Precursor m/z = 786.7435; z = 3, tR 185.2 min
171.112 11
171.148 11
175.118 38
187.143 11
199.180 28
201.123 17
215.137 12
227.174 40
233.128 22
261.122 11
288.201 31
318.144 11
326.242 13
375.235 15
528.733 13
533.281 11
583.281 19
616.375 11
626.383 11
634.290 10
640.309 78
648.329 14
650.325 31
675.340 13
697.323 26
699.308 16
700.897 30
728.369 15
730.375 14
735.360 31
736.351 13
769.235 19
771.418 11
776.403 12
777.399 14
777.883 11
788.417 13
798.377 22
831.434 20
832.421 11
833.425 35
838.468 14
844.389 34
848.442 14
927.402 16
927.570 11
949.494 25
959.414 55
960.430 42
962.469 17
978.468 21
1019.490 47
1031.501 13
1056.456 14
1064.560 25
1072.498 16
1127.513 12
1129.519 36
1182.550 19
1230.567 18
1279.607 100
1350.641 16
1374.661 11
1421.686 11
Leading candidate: ILVVSNPDVAAPYGEGC[Carbamidomethyl]LQSLR
Confidence in the match: secure
PTMs: carbamidomethylation on C17; Calculated mass: 2357.2049 Da; Cleavages seen: 16 of 21; Residues the ladder does not order: V4-N6, P7-D8, L18-Q19
What each peak is: 175.118 y1 | 199.180 a2 | 227.174 b2 | 288.201 y2 | 318.144 internal PYG | 326.242 b3 | 375.235 y3 | 616.375 y5 | 626.383 b6 | 640.309 y11 2+ | 776.403 y6 | 833.425 y7 | 838.468 b8 | 962.469 y8 | 1019.490 y9 | 1182.550 y10 | 1279.607 y11 | 1350.641 y12 | 1421.686 y13

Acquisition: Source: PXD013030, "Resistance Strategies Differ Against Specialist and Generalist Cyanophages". Sample conditions: organism: Synechococcus; treatment: cyanophage infection. Digestion enzyme: trypsin. Spectra from Q Exactive, fragmentation method HCD.